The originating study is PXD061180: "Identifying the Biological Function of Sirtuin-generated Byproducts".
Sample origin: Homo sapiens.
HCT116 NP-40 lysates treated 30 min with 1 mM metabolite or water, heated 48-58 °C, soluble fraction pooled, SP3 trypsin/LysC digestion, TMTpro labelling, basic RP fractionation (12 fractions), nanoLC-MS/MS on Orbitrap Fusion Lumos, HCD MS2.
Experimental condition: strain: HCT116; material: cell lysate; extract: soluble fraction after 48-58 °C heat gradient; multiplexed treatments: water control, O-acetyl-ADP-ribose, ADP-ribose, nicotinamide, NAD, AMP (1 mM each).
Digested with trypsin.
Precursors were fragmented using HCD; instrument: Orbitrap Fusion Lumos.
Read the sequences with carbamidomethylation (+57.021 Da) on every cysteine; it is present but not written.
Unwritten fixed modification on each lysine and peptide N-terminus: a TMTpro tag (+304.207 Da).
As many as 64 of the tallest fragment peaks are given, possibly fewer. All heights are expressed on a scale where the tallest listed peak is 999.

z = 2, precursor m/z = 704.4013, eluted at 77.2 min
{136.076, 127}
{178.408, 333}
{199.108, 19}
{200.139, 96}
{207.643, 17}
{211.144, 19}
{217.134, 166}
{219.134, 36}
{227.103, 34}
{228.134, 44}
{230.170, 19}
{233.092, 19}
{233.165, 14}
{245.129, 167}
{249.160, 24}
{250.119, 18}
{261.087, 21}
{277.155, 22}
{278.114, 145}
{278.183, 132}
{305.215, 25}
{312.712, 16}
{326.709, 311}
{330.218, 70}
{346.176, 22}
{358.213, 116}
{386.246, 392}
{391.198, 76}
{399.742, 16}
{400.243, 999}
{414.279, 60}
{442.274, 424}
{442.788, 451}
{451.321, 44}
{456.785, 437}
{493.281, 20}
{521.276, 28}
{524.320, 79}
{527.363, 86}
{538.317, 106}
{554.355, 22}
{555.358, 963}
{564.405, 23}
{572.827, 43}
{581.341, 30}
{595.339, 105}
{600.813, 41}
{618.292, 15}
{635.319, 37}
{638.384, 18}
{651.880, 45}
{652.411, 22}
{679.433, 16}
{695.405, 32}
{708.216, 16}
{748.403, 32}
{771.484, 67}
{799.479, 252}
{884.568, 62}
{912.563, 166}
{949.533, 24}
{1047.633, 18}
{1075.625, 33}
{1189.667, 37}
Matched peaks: b4 2+ at 400.243, b2 at 555.358, b5 2+ at 456.785, b1 at 442.274, b4 at 799.479, int. PF at 245.129, b5 at 912.563, int. PF-CO at 217.134, int. YN at 278.114, immonium Y at 136.076, int. LPF at 358.213, b6 2+ at 538.317, b7 2+ at 595.339, int. NL-CO at 200.139, a2 at 527.363, int. IYN at 391.198, a4 at 771.484, a5 at 884.568, a1 at 414.279, b8 2+ at 651.880, int. NL at 228.134, int. PFIYN at 635.319, b7 at 1189.667, y2 at 219.134, b6 at 1075.625, int. PFIYNL at 748.403, int. PFIY at 521.276, tag ion at 305.215, int. IY-CO at 249.160, int. IY at 277.155, b3 at 652.411, int. LP at 211.144, int. YN-CO at 250.119, a6 at 1047.633
Possible identities:
1) HLPFIYNLS: very strong
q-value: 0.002